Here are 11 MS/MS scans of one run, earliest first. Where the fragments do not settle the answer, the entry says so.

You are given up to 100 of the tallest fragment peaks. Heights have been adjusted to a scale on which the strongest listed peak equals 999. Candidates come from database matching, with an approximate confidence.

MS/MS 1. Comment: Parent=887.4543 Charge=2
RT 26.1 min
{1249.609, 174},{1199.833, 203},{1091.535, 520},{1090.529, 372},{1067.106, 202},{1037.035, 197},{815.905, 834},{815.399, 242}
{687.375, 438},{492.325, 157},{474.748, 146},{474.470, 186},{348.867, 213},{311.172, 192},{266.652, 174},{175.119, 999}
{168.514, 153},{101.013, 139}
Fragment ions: no ion series assigned
Peptide call: unidentified

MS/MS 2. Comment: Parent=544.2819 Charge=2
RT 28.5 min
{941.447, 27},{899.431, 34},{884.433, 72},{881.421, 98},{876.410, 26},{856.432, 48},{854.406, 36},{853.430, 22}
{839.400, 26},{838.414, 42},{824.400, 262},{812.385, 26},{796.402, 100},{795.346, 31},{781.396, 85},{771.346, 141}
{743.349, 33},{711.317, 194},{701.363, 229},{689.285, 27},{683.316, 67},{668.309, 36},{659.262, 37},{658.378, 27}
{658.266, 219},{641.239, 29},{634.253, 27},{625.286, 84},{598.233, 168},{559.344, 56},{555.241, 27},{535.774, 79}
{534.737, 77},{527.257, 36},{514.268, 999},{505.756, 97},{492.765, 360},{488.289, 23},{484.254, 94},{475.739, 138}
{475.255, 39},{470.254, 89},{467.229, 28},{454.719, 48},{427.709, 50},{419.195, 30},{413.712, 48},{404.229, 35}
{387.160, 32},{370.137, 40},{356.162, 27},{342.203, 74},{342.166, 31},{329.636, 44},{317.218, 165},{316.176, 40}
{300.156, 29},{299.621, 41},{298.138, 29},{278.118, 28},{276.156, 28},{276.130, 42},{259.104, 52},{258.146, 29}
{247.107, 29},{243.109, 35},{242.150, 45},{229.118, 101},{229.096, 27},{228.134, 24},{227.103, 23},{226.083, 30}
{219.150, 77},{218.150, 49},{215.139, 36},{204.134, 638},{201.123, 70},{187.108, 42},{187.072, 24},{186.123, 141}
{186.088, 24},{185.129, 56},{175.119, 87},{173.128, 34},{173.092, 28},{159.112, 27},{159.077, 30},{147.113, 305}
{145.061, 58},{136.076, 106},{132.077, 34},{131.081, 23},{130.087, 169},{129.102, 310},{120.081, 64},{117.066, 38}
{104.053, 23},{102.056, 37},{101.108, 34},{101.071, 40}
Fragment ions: no ion series assigned
Peptide call: not identified

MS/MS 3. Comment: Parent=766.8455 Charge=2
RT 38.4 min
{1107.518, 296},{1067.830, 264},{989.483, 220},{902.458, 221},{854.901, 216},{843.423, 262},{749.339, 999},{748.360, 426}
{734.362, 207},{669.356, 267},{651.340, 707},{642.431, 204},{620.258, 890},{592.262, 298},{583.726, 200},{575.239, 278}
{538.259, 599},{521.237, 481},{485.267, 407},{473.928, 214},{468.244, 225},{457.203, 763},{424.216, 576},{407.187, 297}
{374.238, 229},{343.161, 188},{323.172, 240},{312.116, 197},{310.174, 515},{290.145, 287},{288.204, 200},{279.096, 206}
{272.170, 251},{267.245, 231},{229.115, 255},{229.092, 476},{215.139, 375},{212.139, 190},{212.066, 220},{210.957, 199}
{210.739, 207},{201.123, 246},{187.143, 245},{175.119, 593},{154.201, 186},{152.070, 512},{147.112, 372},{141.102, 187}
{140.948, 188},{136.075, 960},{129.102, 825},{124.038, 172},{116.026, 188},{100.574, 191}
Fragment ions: no ion series assigned
Peptide call: no peptide assigned

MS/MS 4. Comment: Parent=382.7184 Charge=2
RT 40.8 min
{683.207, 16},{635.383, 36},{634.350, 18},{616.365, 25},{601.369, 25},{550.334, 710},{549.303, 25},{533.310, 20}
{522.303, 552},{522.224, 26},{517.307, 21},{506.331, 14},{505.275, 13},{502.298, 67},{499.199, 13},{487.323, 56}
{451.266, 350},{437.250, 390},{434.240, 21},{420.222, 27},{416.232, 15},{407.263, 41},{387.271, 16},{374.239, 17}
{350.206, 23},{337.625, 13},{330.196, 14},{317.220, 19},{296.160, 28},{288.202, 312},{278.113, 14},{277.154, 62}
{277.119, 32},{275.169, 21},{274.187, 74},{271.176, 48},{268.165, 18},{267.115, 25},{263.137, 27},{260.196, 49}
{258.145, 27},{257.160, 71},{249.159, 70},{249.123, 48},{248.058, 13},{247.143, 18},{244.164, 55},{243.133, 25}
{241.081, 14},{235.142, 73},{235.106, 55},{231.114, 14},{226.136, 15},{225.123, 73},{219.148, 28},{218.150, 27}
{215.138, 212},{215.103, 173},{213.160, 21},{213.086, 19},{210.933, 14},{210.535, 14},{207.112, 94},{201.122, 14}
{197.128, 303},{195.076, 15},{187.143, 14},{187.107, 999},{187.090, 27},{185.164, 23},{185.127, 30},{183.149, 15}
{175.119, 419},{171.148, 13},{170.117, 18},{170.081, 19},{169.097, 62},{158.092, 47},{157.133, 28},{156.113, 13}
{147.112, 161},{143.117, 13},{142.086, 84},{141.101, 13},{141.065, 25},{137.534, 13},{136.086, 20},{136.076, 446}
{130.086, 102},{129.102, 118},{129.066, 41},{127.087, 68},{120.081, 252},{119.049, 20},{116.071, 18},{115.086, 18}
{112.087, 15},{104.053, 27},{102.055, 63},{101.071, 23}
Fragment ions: [(147.112, "y1 +K"), (260.196, "y2 +I"), (374.239, "y3 +N"), (502.298, "y5 +GA"), (601.369, "y6 +V"), (263.137, "b2 +YV"), (129.102, "y1-H2O"), (130.086, "y1-NH3"), (235.142, "a2"), (136.076, "imm Y")]
Peptide call: YVGANIK [60%]

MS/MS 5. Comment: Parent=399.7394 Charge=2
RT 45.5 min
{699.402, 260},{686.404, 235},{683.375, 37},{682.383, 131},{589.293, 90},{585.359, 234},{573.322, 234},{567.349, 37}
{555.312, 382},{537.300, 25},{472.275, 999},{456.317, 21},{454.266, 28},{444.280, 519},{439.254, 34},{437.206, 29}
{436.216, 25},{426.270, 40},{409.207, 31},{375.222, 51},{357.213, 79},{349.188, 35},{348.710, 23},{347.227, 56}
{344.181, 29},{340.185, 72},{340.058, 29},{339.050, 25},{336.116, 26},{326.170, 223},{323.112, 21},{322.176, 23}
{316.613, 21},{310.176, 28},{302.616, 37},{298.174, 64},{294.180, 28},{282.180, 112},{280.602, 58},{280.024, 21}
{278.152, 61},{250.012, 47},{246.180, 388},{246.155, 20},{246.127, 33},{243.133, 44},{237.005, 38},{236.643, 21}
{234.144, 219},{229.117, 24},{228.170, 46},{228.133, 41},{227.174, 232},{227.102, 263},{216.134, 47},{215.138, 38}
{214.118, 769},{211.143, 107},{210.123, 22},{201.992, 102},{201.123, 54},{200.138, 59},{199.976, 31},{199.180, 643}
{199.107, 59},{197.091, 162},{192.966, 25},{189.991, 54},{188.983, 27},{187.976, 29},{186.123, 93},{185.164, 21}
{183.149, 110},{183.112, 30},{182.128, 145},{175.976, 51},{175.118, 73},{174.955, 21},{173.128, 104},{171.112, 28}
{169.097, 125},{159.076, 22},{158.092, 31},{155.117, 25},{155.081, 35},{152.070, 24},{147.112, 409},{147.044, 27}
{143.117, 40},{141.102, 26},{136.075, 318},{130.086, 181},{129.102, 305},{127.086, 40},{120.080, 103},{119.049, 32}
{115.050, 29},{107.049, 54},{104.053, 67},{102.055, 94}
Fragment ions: [(147.112, "y1 +K"), (246.180, "y2 +V"), (375.222, "y3 +E"), (472.275, "y4 +P"), (236.643, "y4(2+)"), (585.359, "y5 +I"), (699.402, "y6 +N"), (214.118, "b2 +VN"), (129.102, "y1-H2O"), (130.086, "y1-NH3"), (228.170, "y2-H2O"), (357.213, "y3-H2O"), (454.266, "y4-H2O"), (567.349, "y5-H2O"), (197.091, "b2-NH3"), (310.176, "b3-NH3"), (186.123, "a2"), (322.176, "int IPE-H2O"), (326.170, "int PEV"), (340.185, "int IPE"), (439.254, "int IPEV"), (102.055, "imm E")]
Peptide call: VNIPEVK [98%]

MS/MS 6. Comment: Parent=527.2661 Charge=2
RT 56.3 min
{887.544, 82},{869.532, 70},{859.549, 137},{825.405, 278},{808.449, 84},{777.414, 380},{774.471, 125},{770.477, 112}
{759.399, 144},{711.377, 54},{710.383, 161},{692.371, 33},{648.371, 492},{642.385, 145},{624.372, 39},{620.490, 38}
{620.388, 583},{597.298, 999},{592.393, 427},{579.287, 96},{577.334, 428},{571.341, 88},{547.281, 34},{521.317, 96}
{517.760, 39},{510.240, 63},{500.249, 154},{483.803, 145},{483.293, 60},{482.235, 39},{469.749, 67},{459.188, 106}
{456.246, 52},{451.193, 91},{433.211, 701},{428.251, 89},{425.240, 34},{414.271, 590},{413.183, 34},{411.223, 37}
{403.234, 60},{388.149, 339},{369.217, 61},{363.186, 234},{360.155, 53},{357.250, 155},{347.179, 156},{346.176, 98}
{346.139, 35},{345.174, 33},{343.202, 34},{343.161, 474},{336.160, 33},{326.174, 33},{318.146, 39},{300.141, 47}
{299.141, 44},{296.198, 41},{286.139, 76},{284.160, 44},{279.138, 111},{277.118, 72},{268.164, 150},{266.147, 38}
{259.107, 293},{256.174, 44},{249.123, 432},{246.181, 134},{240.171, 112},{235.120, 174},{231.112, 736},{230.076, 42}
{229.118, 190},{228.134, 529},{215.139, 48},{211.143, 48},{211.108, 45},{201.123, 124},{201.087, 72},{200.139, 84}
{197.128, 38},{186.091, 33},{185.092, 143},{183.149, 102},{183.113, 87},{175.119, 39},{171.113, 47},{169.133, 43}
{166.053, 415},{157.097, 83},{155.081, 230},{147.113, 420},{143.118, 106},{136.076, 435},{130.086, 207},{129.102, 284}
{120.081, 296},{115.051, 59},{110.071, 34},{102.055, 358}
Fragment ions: [(147.113, "y1 +K"), (357.250, "y3 +PI"), (414.271, "y4 +G"), (577.334, "y5 +Y"), (648.371, "y6 +A"), (777.414, "y7 +E"), (277.118, "b2 +EF"), (129.102, "y1-H2O"), (130.086, "y1-NH3"), (759.399, "y7-H2O"), (259.107, "b2-H2O"), (388.149, "b3-H2O"), (459.188, "b4-H2O"), (102.055, "a1"), (249.123, "a2"), (268.164, "int GPI"), (318.146, "int YGP"), (120.081, "imm F"), (136.076, "imm Y")]
Peptide call: EFEAYGPIK [98%]

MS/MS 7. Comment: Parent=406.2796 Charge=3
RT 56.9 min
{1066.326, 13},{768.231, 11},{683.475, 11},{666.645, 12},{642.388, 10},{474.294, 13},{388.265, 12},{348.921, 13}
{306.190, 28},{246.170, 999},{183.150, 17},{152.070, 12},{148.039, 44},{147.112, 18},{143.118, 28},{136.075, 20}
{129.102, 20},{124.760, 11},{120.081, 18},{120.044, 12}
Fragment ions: no ion series assigned
Peptide call: none found

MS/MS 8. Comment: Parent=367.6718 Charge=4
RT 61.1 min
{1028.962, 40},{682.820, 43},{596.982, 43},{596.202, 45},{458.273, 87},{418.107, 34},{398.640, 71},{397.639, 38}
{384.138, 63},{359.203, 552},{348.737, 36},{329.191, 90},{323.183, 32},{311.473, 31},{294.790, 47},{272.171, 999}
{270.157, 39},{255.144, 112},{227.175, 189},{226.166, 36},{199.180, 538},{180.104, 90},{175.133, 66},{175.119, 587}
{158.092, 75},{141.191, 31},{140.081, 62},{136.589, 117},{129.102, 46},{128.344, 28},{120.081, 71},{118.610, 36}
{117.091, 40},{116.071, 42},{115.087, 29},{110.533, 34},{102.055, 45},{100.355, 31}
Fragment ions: no ion series assigned
Peptide call: none found

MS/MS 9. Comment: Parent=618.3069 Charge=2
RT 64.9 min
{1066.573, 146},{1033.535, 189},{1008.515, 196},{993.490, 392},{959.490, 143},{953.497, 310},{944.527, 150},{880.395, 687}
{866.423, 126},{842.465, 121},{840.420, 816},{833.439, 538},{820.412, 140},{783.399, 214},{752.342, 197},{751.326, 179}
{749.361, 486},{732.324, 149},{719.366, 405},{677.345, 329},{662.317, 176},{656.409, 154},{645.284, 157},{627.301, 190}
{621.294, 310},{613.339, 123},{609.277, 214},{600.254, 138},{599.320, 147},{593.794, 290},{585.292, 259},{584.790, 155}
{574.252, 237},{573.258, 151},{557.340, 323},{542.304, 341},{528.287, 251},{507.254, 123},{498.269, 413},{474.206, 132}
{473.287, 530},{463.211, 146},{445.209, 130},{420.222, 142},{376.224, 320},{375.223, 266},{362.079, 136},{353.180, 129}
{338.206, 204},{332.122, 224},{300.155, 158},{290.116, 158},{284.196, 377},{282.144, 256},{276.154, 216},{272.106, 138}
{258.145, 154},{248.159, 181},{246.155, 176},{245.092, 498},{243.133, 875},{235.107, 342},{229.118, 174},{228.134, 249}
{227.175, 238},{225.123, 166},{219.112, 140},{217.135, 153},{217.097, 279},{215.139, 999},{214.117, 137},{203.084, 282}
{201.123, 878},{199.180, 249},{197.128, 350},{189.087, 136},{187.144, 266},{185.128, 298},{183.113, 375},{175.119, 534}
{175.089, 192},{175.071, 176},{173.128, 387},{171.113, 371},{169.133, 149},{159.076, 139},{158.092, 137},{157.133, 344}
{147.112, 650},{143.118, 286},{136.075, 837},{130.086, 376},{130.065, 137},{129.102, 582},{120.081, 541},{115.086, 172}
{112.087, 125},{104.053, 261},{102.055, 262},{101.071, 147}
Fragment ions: [(147.112, "y1 +K"), (420.222, "y3 +SW"), (507.254, "y4 +S"), (621.294, "y5 +N"), (749.361, "y6 +Q"), (880.395, "y7 +M"), (993.490, "y8 +L"), (243.133, "b2 +EL"), (129.102, "y1-H2O"), (130.086, "y1-NH3"), (732.324, "y6-NH3"), (225.123, "b2-H2O"), (338.206, "b3-H2O"), (102.055, "a1"), (215.139, "a2"), (101.071, "imm Q"), (104.053, "imm M")]
Peptide call: ELLMQNSSWK [98%]
Likely co-fragmented peptide: AVILGGVEPPER (2+, m/z 618.85): b2 171.113, y1 175.119, b3 284.196, y4 498.269, y7 783.399, y8 840.420, y9 953.497

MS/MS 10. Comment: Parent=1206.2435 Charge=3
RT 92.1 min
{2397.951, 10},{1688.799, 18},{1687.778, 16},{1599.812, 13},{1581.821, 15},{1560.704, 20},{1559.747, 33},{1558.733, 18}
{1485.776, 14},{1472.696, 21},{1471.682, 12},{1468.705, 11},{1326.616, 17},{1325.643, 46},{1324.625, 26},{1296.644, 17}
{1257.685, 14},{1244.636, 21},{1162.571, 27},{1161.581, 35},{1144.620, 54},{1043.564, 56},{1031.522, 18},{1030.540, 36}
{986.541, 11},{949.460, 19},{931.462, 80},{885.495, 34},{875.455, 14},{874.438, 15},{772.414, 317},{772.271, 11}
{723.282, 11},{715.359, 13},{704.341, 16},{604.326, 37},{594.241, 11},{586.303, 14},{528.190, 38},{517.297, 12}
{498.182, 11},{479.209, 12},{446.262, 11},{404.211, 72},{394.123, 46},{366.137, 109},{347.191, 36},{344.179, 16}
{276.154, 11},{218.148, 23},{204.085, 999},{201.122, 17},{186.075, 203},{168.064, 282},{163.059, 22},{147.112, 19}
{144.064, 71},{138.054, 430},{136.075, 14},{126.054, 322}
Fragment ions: no ion series assigned
Peptide call: no reliable match
Seems to contain ions of: YDDLSEQSFYMVGGIEEVAEK (2+, m/z 1205.05): y1 147.112, y2 276.154, y3 347.191, b3 394.123, y4 446.262, b5 594.241, y6 704.341, b6 723.282, y10 1030.540, y11 1161.581

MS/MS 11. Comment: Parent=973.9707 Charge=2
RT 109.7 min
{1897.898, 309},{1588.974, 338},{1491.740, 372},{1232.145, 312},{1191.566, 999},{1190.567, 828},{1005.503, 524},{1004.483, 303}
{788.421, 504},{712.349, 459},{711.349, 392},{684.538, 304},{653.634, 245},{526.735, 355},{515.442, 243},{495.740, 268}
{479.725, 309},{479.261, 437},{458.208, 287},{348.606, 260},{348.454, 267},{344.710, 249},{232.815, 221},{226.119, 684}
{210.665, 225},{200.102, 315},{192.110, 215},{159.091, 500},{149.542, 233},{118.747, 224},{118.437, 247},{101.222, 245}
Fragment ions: no ion series assigned
Peptide call: none found

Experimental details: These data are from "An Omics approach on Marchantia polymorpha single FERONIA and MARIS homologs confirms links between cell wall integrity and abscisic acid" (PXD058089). The sample is from Marchantia polymorpha. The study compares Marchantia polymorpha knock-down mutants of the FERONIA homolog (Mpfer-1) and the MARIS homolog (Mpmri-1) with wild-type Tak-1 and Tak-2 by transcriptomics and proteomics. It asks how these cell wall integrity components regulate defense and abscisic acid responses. Conditions of this sample: run type: fraction series; material: thallus with rhizoids; pooled conditions: Tak-1, Tak-2, Mpfer-1, Mpmri-1; extract: strong cation exchange fractionation; fraction: SCX fraction 5. Protease used: trypsin. The fragmentation method was HCD, and the measurements were made on Q Exactive Plus.